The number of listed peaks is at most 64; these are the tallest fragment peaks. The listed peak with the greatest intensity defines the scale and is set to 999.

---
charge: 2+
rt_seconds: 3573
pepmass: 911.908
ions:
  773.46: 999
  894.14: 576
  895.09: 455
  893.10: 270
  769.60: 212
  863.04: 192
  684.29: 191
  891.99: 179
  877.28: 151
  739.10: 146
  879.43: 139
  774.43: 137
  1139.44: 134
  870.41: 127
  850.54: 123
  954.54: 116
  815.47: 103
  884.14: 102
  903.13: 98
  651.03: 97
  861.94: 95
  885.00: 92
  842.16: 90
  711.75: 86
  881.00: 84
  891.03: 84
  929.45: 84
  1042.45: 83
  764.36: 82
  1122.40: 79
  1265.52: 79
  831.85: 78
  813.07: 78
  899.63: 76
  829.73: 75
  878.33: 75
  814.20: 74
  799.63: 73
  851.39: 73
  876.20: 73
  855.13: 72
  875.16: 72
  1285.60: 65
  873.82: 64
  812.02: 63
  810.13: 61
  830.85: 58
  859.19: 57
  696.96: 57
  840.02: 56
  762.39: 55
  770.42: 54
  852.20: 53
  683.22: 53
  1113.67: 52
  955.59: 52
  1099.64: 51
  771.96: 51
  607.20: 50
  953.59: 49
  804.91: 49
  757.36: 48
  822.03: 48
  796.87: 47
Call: YNPYQDLNMPYNYK - 99%
Modifications: none; Monoisotopic mass: 1821.8032 Da; Backbone bonds with an ion: 6 of 13; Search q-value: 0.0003; Neutral mass: 1821.801 Da; Order not fixed by the main ion series: Y1-N2, P3-Y4, Q5-D6, P10-K14
Identified fragments: {"684.29": "y5", "764.36": "b6-NH3 or y12-H2O 2+", "773.46": "y12 2+", "815.47": "y6", "877.28": "b7-NH3", "878.33": "b7-NH3 M+1", "894.14": "b7", "903.13": "p-H2O 2+", "929.45": "y7", "1042.45": "y8", "1122.40": "b9-NH3", "1139.44": "b9", "1285.60": "y10"}

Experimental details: Protein cleavage by trypsin. The peptide ions were fragmented by CID. Expect fragment mass errors of up to 0.5 m/z.